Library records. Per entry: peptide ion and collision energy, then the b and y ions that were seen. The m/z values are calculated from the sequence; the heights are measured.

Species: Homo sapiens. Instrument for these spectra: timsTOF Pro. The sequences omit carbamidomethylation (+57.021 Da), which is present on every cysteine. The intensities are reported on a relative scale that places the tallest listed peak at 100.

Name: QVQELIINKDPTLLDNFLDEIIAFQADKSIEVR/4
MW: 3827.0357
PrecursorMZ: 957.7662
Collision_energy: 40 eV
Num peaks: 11
516.3140 100 y(4)
591.3299 83 b(10)++
711.4036 87 b(6)
731.4410 39 y(6)
745.4223 69 y(13)++
803.4642 76 b(14)++
867.4570 56 y(15)++
1112.0682 27 y(19)++
1181.6525 38 b(10)
1263.6692 61 y(11)
1324.2025 67 y(23)++

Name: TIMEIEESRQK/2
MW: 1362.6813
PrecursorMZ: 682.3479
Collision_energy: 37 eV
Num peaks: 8
346.1795 68 b(3)
475.2221 9 b(4)
518.3045 100 y(4)
647.3471 53 y(5)
776.3897 85 y(6)
889.4738 55 y(7)
1018.5164 34 y(8)
1149.5569 61 y(9)

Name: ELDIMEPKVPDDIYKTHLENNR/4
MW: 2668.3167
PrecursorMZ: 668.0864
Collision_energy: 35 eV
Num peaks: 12
243.1339 58 b(2)
358.1609 57 b(3)
532.2474 48 y(4)
587.8018 57 y(9)++
701.8573 92 y(11)++
759.3708 98 y(12)++
782.3904 44 y(6)
807.8972 100 y(13)++
857.4314 55 y(14)++
883.4380 49 y(7)
970.0052 62 y(16)++
1034.5265 51 y(17)++

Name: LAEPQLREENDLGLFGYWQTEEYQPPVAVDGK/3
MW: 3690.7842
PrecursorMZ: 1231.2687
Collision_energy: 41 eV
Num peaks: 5
319.1612 70 y(3)
489.2668 76 y(5)
782.4407 100 y(8)
910.4993 90 y(9)
1073.5626 41 y(10)